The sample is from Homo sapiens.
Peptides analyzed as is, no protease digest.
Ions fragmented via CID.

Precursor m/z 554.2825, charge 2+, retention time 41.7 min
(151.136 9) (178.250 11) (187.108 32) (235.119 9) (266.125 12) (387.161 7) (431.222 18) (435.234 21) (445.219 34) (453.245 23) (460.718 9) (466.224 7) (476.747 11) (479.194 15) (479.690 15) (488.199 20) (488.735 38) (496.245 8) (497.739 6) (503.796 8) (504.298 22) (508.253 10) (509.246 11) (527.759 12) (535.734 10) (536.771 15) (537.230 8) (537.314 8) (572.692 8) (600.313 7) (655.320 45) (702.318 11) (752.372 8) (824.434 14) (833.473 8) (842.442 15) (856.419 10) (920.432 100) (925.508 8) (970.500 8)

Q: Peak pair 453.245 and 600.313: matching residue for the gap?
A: The residue mass of phenylalanine (F) is 147.068, which matches the gap of 147.068.

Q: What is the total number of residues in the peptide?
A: 9 amino acid residues.

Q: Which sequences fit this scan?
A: HQELFPHSL
Confidence: 99%

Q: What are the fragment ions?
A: 266.125 is b2, 435.234 is y4-H2O, 445.219 is b7++, 453.245 is y4, 476.747 is y8-H2O++, 488.735 is b8++, 508.253 is b4, 600.313 is y5, 655.320 is b5, 752.372 is b6, 824.434 is y7-H2O, 842.442 is y7, 970.500 is y8

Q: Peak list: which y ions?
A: y4, y5, y7 and y8.

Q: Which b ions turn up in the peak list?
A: b2, b4, b5, b6, b7 and b8.